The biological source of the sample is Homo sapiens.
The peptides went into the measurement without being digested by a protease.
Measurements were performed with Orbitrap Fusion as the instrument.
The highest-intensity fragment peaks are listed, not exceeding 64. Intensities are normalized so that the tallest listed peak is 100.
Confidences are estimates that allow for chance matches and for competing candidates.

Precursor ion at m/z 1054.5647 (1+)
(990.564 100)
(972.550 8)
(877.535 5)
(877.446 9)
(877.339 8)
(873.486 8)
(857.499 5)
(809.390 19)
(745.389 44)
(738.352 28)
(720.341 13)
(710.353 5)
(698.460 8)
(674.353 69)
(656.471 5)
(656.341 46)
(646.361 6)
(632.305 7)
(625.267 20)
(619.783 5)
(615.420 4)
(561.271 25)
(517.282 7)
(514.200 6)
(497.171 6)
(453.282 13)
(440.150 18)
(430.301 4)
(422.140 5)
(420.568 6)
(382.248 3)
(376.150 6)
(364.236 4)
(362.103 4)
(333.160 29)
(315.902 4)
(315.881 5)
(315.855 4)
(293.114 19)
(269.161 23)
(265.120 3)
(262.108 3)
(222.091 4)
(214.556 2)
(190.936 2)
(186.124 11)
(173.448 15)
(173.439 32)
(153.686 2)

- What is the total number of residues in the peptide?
  9 residues long.

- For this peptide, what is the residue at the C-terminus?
  Residue: valine (V).

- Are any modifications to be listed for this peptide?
  Yes. To report: oxidation on M3.

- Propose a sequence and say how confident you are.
  YEM[+15.9949]GKIAKV
How sure: very high
Other contenders: none

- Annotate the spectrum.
  y4+ = 430.301 | y6+ = 615.420 | b2+ = 293.114 | b3+ = 440.150 | b4+ = 497.171 | b5+ = 625.267 | b6+ = 738.352 | b7+ = 809.390 | y7-CH4SO+ = 698.460 | y8-H2O+ = 873.486 | b3-CH4SO+ = 376.150 | b5-CH4SO+ = 561.271 | b6-CH4SO+ = 674.353 | b6-H2O+ = 720.341 | b7-CH4SO+ = 745.389 | a2+ = 265.120 | a6+ = 710.353 | prec-CH4SO+ = 990.564 | int M[+15.9949]GK = 333.160

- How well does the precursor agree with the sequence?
  A theoretical m/z of 1054.5601 puts the error at +4.3 ppm.

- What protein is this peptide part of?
  Serine/threonine-protein phosphatase 2A regulatory subunit B'' subunit alpha (PPP2R3A, Q06190), residues 747 to 755.

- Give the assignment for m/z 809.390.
  The peak at m/z 809.390 comes from b7+, that is, the first 7 residues (YEMGKIA), charge 1+.